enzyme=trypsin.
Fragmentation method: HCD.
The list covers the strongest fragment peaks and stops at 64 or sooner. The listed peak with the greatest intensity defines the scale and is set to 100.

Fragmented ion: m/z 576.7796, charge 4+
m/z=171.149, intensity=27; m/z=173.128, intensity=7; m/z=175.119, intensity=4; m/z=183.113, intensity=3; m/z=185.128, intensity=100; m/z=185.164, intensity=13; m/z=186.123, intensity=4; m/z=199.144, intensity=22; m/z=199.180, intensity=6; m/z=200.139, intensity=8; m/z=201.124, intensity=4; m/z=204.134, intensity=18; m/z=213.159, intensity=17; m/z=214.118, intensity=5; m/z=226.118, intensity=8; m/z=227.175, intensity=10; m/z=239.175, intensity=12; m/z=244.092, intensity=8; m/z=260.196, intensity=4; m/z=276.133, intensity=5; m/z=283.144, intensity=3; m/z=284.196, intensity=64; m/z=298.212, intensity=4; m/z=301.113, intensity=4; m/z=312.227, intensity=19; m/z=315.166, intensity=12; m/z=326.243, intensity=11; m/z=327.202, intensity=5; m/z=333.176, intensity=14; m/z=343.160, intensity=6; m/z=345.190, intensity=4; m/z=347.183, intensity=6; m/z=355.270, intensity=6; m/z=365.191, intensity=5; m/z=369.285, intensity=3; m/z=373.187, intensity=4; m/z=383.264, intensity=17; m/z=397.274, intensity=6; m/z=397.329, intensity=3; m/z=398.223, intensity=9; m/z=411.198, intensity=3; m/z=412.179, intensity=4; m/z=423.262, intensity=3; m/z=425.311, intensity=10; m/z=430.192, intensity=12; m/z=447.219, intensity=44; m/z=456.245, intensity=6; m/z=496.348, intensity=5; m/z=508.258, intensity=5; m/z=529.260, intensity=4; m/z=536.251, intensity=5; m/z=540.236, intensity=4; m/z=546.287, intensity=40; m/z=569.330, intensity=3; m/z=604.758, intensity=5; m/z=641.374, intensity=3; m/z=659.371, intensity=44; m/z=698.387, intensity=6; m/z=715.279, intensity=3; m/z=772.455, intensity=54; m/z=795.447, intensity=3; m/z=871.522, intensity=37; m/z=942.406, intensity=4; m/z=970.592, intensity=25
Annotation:
260.196  y2 +IK
423.262  y3 +Y
641.374  y5 +AF
698.387  y6 +G
795.447  y7 +P
398.223  y7++
365.191  b3 +NIH
942.406  b7
540.236  b8++ +H
604.758  b9++ +E
536.251  b13+++
347.183  b3-H2O
200.139  a2
Candidate: NIHFEWDHEMGIPGAFYIK
Estimated confidence: 80%
Close rivals: anything else 20%